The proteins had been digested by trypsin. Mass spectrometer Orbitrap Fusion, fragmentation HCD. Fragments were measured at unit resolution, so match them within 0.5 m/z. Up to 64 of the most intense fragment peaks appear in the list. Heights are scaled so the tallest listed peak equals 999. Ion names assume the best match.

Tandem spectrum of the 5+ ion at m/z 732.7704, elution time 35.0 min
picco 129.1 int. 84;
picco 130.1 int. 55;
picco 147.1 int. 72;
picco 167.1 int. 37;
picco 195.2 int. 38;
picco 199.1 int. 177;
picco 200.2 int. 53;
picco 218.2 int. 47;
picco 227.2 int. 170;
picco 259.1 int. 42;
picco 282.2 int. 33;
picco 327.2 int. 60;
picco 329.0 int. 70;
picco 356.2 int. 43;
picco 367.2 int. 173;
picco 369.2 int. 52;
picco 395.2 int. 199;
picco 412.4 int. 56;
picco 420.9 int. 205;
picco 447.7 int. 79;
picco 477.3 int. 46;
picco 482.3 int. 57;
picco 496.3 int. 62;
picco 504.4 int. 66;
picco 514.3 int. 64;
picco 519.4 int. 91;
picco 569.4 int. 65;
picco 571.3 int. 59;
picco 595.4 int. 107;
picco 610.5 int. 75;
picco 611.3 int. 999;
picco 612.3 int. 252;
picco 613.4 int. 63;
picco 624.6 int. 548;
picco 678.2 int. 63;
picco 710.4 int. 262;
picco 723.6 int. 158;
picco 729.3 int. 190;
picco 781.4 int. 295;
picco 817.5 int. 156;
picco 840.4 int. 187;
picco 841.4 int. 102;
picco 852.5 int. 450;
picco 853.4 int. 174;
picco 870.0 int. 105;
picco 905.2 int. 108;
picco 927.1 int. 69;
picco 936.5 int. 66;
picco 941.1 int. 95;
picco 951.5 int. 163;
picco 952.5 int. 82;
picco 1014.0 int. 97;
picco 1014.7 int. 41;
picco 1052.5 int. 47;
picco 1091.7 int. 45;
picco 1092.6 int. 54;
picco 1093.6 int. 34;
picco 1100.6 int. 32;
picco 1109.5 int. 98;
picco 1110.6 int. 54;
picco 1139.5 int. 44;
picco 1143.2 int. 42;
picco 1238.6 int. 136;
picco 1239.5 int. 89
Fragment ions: 147.1 = y1, 218.2 = y2, 519.4 = y5, 840.4 = y8, 420.9 = y8^2, 477.3 = y9^2, 905.2 = y16^2, 1092.6 = y19^2, 1143.2 = y20^2, 1014.0 = y27^3, 395.2 = b4, 1139.5 = b11, 1238.6 = b12, 870.0 = b16^2, 941.1 = b25^3, 129.1 = y1-18, 936.5 = y9-17, 367.2 = a4, 729.3 = prec-18^5, 841.4 = y8 isotope, 1239.5 = b12 isotope
Proposed peptide: LSGHPEFEAGNVHTDFIPQHHKDLLPSHSTIAK
Match confidence: 99%
PTMs: none
Molecular formula: C164H247N47O49
Precursor error: -3.4 ppm
Explained intensity: 28%
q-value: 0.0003
Precursor neutral mass: 3658.816 Da